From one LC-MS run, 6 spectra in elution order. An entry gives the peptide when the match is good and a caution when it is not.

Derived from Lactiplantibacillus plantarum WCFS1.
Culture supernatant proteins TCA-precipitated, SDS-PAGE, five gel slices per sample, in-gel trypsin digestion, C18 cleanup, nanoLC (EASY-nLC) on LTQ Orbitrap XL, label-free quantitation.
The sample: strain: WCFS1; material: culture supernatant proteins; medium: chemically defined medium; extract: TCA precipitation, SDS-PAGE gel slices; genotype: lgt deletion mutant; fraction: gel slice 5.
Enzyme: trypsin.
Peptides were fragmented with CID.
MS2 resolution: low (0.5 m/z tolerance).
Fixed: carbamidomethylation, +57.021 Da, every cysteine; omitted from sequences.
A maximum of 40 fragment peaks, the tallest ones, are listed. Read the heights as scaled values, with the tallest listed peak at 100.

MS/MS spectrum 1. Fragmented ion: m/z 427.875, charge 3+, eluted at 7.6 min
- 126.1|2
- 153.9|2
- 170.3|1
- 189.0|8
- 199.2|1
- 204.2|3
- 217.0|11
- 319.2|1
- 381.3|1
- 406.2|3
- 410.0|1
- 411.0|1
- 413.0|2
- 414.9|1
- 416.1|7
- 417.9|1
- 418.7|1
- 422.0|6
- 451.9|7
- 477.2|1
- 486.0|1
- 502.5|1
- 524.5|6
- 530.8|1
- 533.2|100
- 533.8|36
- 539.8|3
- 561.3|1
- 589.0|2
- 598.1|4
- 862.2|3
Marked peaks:
  189.0 a(2)
  204.2 y(2)
  217.0 b(2)
  422.0 precursor-H2O+++
  451.9 y(8)++
  533.2 y(9)++
  539.8 b(9)++
  561.3 y(5)
  589.0 y(10)-H2O++
  598.1 y(10)++
Match: SEYNQVNKN(deam)GK
Confidence in the match: fairly high, 95%
Mods: deamidation on N9; Calculated monoisotopic mass: 1280.5997 Da; Intensity explained: 65%; From protein: Lipoprotein, FMN-binding protein (lp_1070, F9UMN8)

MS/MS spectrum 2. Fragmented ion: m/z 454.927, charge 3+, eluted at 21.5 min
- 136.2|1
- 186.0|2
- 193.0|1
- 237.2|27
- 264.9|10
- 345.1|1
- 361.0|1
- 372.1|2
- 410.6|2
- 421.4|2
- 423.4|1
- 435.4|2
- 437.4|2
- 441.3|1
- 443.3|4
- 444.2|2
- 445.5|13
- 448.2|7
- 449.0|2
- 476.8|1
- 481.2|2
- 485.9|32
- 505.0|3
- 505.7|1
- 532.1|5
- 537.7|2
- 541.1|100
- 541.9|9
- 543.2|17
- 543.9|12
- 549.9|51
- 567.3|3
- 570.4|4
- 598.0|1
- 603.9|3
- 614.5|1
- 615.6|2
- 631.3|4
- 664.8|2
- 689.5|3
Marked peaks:
  237.2 a(2)
  264.9 b(2)
  421.4 y(11)+++
  485.9 y(9)++
  541.1 y(10)-H2O++
  543.2 b(5)-H2O
  549.9 y(10)++
  631.3 y(11)++
  689.5 y(6)
Match: TYQPALN(deam)KSLVK
Confidence in the match: low, 50%

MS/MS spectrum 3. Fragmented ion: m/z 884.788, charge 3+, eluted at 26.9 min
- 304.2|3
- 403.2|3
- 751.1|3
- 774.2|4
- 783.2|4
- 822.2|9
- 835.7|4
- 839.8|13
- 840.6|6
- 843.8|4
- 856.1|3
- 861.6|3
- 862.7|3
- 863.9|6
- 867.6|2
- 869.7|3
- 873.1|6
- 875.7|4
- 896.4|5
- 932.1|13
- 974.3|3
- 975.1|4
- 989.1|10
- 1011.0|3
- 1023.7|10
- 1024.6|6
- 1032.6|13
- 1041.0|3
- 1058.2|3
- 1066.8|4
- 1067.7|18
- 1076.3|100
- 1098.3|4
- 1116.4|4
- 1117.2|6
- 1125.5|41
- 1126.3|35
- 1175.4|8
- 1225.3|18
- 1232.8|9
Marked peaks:
  304.2 b(3)
  403.2 b(4)
  783.2 y(14)++
  822.2 y(23)+++
  839.8 y(15)++
  861.6 b(9)
  896.4 y(16)++
  932.1 y(17)++
  974.3 b(10)
  989.1 y(18)++
  1023.7 y(19)-H2O++
  1032.6 y(19)++ or y(9)-NH3
  1076.3 y(20)++
  1125.5 y(21)++
  1175.4 y(22)++
  1225.3 b(23)++
  1232.8 y(23)++
Match: STDVVSSNALNNTNEGLYRLGKN(deam)GK
Confidence in the match: low, 60%
Close rivals: STDVVSSNALNN(deam)TNEGLYRLGKNGK (very low, 10%); STDVVSSNALNNTN(deam)EGLYRLGKNGK (very low, 5%)
Same sequence; the site is what is uncertain.

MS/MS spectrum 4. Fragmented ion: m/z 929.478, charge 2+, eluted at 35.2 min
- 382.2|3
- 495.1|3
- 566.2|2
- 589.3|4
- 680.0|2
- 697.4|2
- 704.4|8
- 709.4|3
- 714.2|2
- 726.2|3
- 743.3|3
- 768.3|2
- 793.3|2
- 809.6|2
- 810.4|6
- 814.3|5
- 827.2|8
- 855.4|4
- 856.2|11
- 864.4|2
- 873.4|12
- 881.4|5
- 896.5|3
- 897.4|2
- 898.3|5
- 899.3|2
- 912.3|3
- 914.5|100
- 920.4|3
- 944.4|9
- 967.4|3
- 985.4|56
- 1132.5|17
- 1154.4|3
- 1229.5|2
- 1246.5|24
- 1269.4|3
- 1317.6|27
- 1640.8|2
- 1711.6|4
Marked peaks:
  589.3 y(5)
  704.4 y(6)
  709.4 b(8)-NH3
  726.2 b(8)
  855.4 b(9)-H2O
  856.2 b(9)-NH3
  873.4 b(9)
  896.5 y(8)-H2O
  914.5 y(8)
  920.4 precursor-H2O++
  944.4 b(10)
  967.4 y(9)-H2O
  985.4 y(9)
  1132.5 y(10)
  1154.4 b(12)
  1229.5 y(11)-NH3
  1246.5 y(11)
  1317.6 y(12)
  1640.8 b(16)
  1711.6 b(17)
Match: IAS(fo)AGIANFAPLDEQNAK
Confidence in the match: medium, 80%

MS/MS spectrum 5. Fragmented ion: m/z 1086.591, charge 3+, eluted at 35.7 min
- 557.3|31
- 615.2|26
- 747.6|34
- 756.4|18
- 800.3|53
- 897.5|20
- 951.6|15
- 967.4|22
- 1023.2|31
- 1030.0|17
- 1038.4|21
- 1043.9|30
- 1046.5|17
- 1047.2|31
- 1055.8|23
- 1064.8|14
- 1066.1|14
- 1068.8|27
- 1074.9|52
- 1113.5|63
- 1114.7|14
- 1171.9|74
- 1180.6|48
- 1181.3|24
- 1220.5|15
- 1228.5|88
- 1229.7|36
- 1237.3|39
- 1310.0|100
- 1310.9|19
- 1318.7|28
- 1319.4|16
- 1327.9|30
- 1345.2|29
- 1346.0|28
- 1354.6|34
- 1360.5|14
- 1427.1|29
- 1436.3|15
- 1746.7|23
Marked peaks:
  557.3 y(11)++
  615.2 y(12)++
  756.4 y(15)++
  800.3 y(8)
  1046.5 y(21)-H2O++
  1055.8 y(21)++
  1113.5 y(11)
  1114.7 y(11) iso1
  1180.6 y(23)++
  1220.5 b(23)-H2O++
  1228.5 y(12)
  1237.3 y(24)++
  1318.7 y(25)++ or b(25)-H2O++
  1327.9 b(25)++ or y(13)
  1345.2 y(26)-H2O++
  1354.6 y(26)++
  1427.1 y(27)-NH3++ or y(27)-H2O++
  1436.3 y(27)++
  1746.7 b(16)
Match: TASQYAYLYSGIKNADAIVN(deam)GKKPVSSLGIK
Confidence in the match: fairly high, 85%
Mods: deamidation on N20; Calculated monoisotopic mass: 3256.7343 Da; Intensity explained: 50%; From protein: Oligopeptide ABC transporter, substrate binding protein (oppA, F9UN51)

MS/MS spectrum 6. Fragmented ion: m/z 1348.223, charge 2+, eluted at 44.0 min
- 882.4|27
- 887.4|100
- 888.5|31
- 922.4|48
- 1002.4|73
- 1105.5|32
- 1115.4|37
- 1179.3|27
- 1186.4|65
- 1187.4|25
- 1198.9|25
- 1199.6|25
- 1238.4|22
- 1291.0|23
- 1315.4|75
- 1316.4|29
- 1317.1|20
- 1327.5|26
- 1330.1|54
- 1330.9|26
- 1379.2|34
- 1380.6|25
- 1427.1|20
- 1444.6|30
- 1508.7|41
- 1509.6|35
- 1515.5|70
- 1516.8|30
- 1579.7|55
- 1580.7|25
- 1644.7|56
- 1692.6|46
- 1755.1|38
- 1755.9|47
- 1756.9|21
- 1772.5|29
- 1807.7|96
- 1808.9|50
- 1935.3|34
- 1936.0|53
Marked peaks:
  887.4 y(8)
  888.5 y(8) iso1
  922.4 b(8)
  1002.4 y(9)
  1115.4 y(10)
  1179.3 b(10)
  1186.4 y(11)
  1187.4 y(11) iso1
  1198.9 y(21)++
  1291.0 y(23)++
  1315.4 y(12)
  1316.4 y(12) iso1
  1444.6 y(13)
  1508.7 b(13)
  1509.6 b(13) iso1
  1515.5 y(14)
  1579.7 b(14)
  1580.7 b(14) iso1
  1644.7 y(15)
  1692.6 b(15)
  1772.5 y(16)
  1807.7 b(16)
  1808.9 b(16) iso1
  1936.0 y(17)
Match: LALGLKYYQEAEEALDNNQLSLAK via the M+1 peak
Confidence in the match: high, 99%
Mods: none; Calculated monoisotopic mass: 2693.3912 Da; Intensity explained: 70%; From protein: Lipoprotein (lp_0473, F9UKV7)